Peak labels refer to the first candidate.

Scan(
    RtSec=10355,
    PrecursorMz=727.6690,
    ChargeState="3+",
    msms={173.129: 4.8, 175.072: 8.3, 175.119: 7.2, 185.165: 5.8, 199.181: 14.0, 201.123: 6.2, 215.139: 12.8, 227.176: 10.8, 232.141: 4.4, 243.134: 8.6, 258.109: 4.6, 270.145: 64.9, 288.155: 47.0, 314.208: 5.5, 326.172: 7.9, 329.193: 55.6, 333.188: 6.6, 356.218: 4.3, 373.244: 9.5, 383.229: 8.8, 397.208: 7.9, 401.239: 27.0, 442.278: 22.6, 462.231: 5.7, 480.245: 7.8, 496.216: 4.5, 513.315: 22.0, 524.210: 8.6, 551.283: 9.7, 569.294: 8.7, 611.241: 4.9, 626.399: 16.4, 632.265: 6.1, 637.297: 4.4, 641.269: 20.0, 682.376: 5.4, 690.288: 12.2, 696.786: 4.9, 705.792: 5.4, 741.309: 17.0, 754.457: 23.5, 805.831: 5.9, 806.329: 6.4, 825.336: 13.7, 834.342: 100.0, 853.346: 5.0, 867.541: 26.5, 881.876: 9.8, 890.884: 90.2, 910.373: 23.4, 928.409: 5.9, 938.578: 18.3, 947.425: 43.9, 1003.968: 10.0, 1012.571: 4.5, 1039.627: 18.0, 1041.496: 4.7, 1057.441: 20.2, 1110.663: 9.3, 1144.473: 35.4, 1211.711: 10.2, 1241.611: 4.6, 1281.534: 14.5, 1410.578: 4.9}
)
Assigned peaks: 175.119 y1 +R, 232.141 y2 +G, 333.188 y3 +T, 462.231 y4 +E, 690.288 y5 +C[+125.0477], 853.346 y6 +Y, 910.373 y7 +G, 1057.441 y8 +F, 1144.473 y9 +S, 1281.534 y10 +H, 641.269 y10^2+, 1410.578 y11 +E, 705.792 y11^2+, 741.309 y12^2+ +A, 805.831 y13^2+ +E, 834.342 y14^2+ +G, 890.884 y15^2+ +L, 947.425 y16^2+ +L, 1003.968 y17^2+ +L, 175.072 b2 +SS, 288.155 b3 +L, 401.239 b4 +L, 632.265 y10-18^2+, 696.786 y11-18^2+, 825.336 y14-18^2+, 881.876 y15-18^2+, 270.145 b3-18, 383.229 b4-18, 682.376 b7-18, 373.244 a4, 173.129 SL-28 internal, 199.181 LL-28 internal, 201.123 SL internal, 227.176 LL internal, 258.109 GEA internal, 314.208 SLL internal, 806.329 y13^2+ 13C
Rank 1: SSLLLGEAEHSFGYC[+125.0477]ETGR
Posterior probability: 99%
Modifications: N-ethylmaleimide on C15 | Elemental formula: C94H141N25O33S | Monoisotopic mass: 2179.9844 Da | Explained intensity: 67% | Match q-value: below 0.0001 | Observed mass: 2179.985 Da | Stretches of unproven order: none
Looks chimeric with: ELTATALQIALPGR (2+), giving 243.134 b2, 329.193 y3, 442.278 y4, 513.315 y5, 626.399 y6, 754.457 y7, 867.541 y8, 938.578 y9, 1012.571 b10, 1039.627 y10, 1110.663 y11, 1211.711 y12

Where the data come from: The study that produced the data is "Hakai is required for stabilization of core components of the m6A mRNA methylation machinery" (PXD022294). Source organism: Drosophila melanogaster. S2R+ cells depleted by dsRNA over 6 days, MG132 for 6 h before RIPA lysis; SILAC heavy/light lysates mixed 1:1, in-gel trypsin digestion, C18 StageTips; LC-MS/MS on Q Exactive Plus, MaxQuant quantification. Experimental condition: strain: S2R+; material: cells; genotype: control knockdown (lacZ dsRNA). Digest: trypsin. Instrument: Q Exactive Plus; fragmentation: HCD.